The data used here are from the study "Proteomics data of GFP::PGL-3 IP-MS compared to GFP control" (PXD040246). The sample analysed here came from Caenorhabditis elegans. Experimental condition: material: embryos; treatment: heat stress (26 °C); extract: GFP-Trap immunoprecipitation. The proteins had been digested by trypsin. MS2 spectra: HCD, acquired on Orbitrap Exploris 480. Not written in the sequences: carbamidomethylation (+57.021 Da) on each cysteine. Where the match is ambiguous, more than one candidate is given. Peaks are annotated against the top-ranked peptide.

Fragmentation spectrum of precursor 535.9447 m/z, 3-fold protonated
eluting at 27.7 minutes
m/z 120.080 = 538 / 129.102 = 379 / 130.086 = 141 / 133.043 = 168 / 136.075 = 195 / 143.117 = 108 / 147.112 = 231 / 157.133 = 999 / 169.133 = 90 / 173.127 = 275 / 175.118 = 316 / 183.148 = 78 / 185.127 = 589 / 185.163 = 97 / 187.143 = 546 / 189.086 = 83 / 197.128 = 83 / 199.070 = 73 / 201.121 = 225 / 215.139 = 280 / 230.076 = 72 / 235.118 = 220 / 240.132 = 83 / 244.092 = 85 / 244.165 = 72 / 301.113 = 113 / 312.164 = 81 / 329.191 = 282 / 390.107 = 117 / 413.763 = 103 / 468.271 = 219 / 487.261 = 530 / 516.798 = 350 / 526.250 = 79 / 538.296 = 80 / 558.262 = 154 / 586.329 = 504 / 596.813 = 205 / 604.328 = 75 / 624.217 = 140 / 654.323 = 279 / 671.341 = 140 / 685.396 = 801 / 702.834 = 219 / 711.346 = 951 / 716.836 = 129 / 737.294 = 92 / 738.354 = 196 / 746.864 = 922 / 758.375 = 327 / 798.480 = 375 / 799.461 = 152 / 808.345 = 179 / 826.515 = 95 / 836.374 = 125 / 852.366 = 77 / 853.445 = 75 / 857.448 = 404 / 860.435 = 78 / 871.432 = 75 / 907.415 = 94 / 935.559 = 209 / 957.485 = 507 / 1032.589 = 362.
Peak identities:
- y1+ +R, 175.118
- y3+ +PG, 329.191
- y5+ +GT, 487.261
- y6+ +V, 586.329
- y7+ +V, 685.396
- y8+ +I, 798.480
- y9++ +H, 468.271
- y10+ +P, 1032.589
- y10++, 516.798
- y11++ +C, 596.813
- y12++ +D, 654.323
- y13++ +N, 711.346
- y14++ +A, 746.864
- b2+ +LA, 185.127
- b7+, 808.345
- y3-NH3+, 312.164
- y13-NH3++, 702.834
- y14-NH3++, 738.354
- a2+, 157.133
- int(ND), 230.076
- int(PH), 235.118
- int(AND), 301.113
- int(NDC), 390.107
- C(cam) immonium, 133.043
Potential peptides:
#1 LANDCPHIVVGTPGR, confident, 99%
Molecular formula: C68H112N22O21S | Calculated monoisotopic mass: 1604.8093 Da | Error: +1.8 ppm | Matched intensity: 57% | Bond coverage: 12 of 14 | Protein match: Spliceosome RNA helicase DDX39B homolog (hel-1, Q18212) | Residues: 157-171 | Organism: Caenorhabditis elegans